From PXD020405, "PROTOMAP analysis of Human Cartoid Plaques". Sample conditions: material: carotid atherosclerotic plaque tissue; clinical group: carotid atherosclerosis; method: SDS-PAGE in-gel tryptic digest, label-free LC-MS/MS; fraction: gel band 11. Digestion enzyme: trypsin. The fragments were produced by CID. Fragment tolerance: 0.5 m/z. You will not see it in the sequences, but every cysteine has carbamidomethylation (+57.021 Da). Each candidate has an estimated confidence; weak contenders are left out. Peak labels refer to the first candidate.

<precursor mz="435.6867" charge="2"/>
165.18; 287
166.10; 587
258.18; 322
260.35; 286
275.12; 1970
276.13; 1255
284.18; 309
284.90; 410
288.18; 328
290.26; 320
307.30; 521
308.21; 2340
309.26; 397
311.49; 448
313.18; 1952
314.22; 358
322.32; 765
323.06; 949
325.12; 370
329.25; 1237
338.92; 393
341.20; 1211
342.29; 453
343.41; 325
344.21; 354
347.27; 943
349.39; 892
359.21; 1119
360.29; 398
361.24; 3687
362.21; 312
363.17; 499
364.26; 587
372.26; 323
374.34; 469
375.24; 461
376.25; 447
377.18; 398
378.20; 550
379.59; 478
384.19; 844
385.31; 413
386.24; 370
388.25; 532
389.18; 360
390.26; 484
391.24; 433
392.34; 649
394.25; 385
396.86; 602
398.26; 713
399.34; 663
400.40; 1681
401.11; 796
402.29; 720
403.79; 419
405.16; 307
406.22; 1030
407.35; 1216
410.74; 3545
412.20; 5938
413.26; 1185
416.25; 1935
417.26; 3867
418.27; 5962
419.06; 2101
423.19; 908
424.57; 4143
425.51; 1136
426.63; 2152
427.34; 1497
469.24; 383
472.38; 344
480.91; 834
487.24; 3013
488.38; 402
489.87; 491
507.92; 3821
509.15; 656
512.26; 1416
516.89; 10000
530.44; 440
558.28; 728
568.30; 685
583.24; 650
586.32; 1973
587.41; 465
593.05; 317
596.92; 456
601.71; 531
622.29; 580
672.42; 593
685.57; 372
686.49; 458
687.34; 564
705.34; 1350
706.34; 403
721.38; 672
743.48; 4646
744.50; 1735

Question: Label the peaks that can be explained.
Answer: 166.10 y1 | 313.18 y2 | 384.19 y3 | 512.26 y5 | 583.24 y6 | 288.18 b3 | 359.21 b4 | 487.24 b6 | 558.28 b7 | 705.34 b8 | 341.20 b4-H2O | 412.20 b5-H2O | 469.24 b6-H2O | 687.34 b8-H2O | 426.63 precursor-H2O(2+) | 360.29 b4 iso1 | 413.26 b5-H2O iso1 | 488.38 b6 iso1 | 706.34 b8 iso1

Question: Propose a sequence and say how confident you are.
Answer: GTEAAGAM[+15.9949]F
Match confidence: 0.98